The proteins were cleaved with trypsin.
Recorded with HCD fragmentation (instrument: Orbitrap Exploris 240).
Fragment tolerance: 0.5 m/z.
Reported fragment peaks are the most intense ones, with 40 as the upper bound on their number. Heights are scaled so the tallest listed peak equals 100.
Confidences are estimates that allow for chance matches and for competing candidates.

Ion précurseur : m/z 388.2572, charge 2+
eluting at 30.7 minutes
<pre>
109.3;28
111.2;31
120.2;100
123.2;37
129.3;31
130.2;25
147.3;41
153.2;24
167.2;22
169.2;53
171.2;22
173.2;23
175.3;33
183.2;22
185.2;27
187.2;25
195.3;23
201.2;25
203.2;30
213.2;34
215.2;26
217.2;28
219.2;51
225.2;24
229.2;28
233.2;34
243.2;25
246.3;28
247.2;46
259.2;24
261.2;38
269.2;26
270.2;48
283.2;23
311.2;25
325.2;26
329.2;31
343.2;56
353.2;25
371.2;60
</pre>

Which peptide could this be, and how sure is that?
LGVLFVK, probability 0.85; anything else, probability 0.15

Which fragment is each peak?
120.2	imm F
147.3	y1
153.2	b2-H2O
171.2	b2
246.3	y2
270.2	b3

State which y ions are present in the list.
y1 and y2.

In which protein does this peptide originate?
Optic atrophy 3 protein homolog (552659, A0A7M7R939), residues 11 to 17.

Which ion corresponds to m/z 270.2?
For m/z 270.2, the assignment is b3: the first 3 residues (LGV), charge 1+.

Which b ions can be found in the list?
b2 and b3.